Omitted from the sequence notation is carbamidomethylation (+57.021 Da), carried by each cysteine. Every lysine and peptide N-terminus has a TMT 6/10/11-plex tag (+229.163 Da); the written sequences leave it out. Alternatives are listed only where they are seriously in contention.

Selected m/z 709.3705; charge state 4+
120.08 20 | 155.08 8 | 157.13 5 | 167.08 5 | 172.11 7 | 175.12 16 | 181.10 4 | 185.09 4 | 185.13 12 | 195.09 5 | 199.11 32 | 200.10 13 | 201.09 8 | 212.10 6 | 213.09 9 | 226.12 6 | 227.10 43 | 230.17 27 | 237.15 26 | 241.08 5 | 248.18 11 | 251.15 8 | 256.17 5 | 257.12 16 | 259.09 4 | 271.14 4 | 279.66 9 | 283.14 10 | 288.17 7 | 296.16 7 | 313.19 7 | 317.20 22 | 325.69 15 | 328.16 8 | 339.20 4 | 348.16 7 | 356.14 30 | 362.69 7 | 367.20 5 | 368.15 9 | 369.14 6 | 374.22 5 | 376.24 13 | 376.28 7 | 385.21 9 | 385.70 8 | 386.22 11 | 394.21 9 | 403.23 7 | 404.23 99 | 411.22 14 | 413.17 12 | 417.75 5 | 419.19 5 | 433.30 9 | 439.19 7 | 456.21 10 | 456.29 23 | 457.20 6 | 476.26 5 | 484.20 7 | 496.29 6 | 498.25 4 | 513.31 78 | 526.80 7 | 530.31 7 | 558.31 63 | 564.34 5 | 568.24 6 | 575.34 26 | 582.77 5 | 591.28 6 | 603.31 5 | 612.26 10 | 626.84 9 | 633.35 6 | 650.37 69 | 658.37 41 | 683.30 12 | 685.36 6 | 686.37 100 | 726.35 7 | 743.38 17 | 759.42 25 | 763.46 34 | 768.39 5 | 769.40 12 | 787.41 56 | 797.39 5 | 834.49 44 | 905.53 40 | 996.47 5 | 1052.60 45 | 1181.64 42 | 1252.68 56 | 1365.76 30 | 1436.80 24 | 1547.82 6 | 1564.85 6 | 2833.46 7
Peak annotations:
175.12: y1 +R
456.29: y4 +PAL
513.31: y5 +G
650.37: y6 +H
325.69: y6++
763.46: y7 +L
834.49: y8 +A
417.75: y8++
905.53: y9 +A
1052.60: y10 +F
526.80: y10++
1181.64: y11 +E
1252.68: y12 +A
626.84: y12++
1365.76: y13 +L
1436.80: y14 +A
1564.85: y15 +Q
317.20: b1 +S
404.23: b2 +S
558.31: b4 +PG
686.37: b5 +Q
787.41: b6 +T
496.29: y5-NH3
633.35: y6-NH3
1547.82: y15-NH3
386.22: b2-H2O
769.40: b6-H2O
376.24: a2
530.31: a4
658.37: a5
759.42: a6
155.08: PG internal
157.13: AL-CO internal
167.08: SP-H2O internal
172.11: AQ-CO internal
181.10: TP-H2O internal
185.09: SP internal
185.13: AL internal
195.09: HG internal
199.11: TP internal
200.10: AQ internal
201.09: AE internal
226.12: GPA internal
227.10: PE internal
241.08: EE-H2O internal
251.15: LH internal
256.17: ALA internal
257.12: GAQ internal
259.09: EE internal
271.14: AQA internal
283.14: PGQ internal
313.19: QAL internal
328.16: GAQA internal
339.20: GPAL internal
348.16: AEF internal
356.14: PEE internal
385.21: ALAE internal
403.23: FAAL internal
413.17: PEEG internal
419.19: AEFA internal
456.21: QTPE internal
484.20: PEEGA internal
612.26: PEEGAQ internal
120.08: imm(F)
230.17: cleaved tag
Proposed sequence: SSPGQTPEEGAQALAEFAALHGPALR
Estimated probability: 99%
Modifications: only the fixed ones | Formula: C121[13C]4H197N34[15N]O40 | Precursor error: -1.2 ppm | Intensity explained: 82% | Bond coverage: 18 of 25 | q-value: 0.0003 | Protein: Tubulin--tyrosine ligase-like protein 12 (TTLL12, Q14166) | Protein positions: 15-40

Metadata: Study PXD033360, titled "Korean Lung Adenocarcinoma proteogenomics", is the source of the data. The specimen is from Homo sapiens. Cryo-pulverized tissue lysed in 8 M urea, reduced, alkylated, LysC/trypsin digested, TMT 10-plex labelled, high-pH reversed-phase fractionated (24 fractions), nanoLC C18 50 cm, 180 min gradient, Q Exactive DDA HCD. Sample conditions: material: lung tissue; clinical group: never-smoker lung adenocarcinoma without EGFR or ALK alteration; extract: tryptic peptides, high-pH reversed-phase fraction, global proteome; fraction: 11. The proteins had been digested by trypsin. Fragment spectra were generated by HCD and measured on Q Exactive.